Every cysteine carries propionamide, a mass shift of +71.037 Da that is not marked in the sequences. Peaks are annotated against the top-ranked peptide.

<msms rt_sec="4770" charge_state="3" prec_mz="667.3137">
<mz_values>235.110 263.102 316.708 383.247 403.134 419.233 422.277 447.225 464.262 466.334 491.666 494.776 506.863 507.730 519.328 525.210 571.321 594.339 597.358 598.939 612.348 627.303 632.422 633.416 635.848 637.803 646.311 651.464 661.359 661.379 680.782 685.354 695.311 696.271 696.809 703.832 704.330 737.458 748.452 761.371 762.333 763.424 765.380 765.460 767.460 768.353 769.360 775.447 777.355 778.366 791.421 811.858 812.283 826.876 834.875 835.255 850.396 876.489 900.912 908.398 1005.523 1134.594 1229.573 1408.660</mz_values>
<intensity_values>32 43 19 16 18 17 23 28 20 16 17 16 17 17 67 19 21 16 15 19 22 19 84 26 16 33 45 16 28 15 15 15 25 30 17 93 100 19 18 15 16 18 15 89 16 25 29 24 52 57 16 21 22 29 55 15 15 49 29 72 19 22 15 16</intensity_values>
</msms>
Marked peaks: y3 +FKK 422.28; y4 +P 519.33; y5 +L 632.42; y5++ 316.71; y7 +ED 876.49; y8 +E 1005.52; y11++ +GND 646.31; y12++ +N(+0.98) 703.83; y13++ +F 777.36; y14++ +D 834.88; y15++ +F 908.40; b4 447.23; y11-NH3++ 637.80; y12-NH3++ 695.31; y13-H2O++ 768.35; y12++ iso1 704.33
Match: ALFDFN(+0.98)GNDEEDLPFKK (very high, 98%)
Calculated monoisotopic mass: 1998.9211 Da | Error: -0.9 ppm | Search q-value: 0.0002 | Source protein: Adapter molecule crk (CRK, P46108) | Residues: 139-155 | Measured neutral mass: 1998.919 Da | Order not fixed by the main ion series: A1-L2, G7-D9, E11-D12, F15-K17

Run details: Source organism: Homo sapiens. Experimental condition: material: cerebral cortex; clinical group: Alzheimer disease; extract: sarkosyl-insoluble fraction. Peptides were produced with trypsin as the protease. Tandem mass spectra were obtained on timsTOF Pro.